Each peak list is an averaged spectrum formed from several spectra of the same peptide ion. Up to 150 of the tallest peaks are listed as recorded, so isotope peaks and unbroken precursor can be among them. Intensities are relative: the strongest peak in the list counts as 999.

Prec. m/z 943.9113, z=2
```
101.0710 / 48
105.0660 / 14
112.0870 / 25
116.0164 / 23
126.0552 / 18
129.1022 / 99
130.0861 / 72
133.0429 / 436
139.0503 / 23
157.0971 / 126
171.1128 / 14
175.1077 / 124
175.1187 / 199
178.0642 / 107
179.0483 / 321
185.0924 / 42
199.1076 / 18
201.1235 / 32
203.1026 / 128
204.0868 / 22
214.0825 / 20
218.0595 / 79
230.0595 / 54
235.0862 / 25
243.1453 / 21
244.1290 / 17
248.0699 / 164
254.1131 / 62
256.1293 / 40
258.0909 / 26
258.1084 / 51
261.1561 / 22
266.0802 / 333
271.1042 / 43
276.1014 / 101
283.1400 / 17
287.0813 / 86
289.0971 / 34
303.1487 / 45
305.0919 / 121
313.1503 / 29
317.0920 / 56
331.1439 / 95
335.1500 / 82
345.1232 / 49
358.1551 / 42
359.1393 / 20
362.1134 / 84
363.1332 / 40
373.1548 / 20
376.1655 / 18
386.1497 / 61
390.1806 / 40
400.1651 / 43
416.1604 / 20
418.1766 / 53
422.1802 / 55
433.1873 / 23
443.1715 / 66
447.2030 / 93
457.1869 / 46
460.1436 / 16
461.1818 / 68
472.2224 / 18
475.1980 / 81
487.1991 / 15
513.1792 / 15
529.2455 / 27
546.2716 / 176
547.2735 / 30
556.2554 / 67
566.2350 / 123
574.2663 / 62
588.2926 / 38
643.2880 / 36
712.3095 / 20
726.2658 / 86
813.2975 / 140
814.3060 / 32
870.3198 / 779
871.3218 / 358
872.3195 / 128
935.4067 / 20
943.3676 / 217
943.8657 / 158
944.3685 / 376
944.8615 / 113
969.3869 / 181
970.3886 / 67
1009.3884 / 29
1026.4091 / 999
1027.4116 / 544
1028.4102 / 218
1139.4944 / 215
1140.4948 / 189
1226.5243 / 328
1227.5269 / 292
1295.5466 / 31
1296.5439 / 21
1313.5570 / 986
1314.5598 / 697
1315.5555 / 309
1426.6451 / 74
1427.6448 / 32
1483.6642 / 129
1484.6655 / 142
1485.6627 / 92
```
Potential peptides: {"VGSC(cam)GISSLGVGSC(cam)GSSC(cam)R": "99%"}
PTMs: carbamidomethylation on C4, carbamidomethylation on C14 and carbamidomethylation on C18; Share of listed intensity explained: 74%; Bond coverage: 16 of 18; From protein: Keratin, type II cuticular Hb1 (KRT81, Q14533); Protein positions: 485-503; Taxon: Homo sapiens; Order not fixed by the main ion series: V1-G2, G15-S16
Peak labels: 175.12 -> y1; 335.15 -> y2; 422.18 -> y3; 566.24 -> y5; 726.27 -> y6; 813.30 -> y7; 870.32 -> y8; 969.39 -> y9; 1026.41 -> y10; 1139.49 -> y11; 1226.52 -> y12; 1313.56 -> y13; 1426.65 -> y14; 1483.66 -> y15; 157.10 -> b2; 244.13 -> b3; 461.18 -> b5; 574.27 -> b6; 1009.39 -> y10-NH3; 1295.55 -> y13-H2O; 386.15 -> b4-H2O; 443.17 -> b5-H2O; 556.26 -> b6-H2O; 643.29 -> b7-H2O; 129.10 -> a2; 433.19 -> a5; 546.27 -> a6; 935.41 -> precursor-NH3++; 171.11 -> int(GI); 201.12 -> int(IS); 218.06 -> int(C(cam)G); 230.06 -> int(SC(cam)-H2O); 248.07 -> int(SC(cam)); 287.08 -> int(GSC(cam)-H2O); 305.09 -> int(GSC(cam)); 331.14 -> int(C(cam)GI); 362.11 -> int(GSC(cam)G); 418.18 -> int(SC(cam)GI); 112.09 -> imm. R-NH3; 133.04 -> imm. C(cam); 547.27 -> a6 iso1; 814.31 -> y7 iso1; 871.32 -> y8 iso1; 872.32 -> y8 iso2; 970.39 -> y9 iso1; 1027.41 -> y10 iso1; 1028.41 -> y10 iso2; 1140.49 -> y11 iso1; 1227.53 -> y12 iso1; 1296.54 -> y13-H2O iso1; 1314.56 -> y13 iso1; 1315.56 -> y13 iso2; 1427.64 -> y14 iso1; 1484.67 -> y15 iso1; 1485.66 -> y15 iso2

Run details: This sample is of Homo sapiens origin. Which fragmentation method? HCD.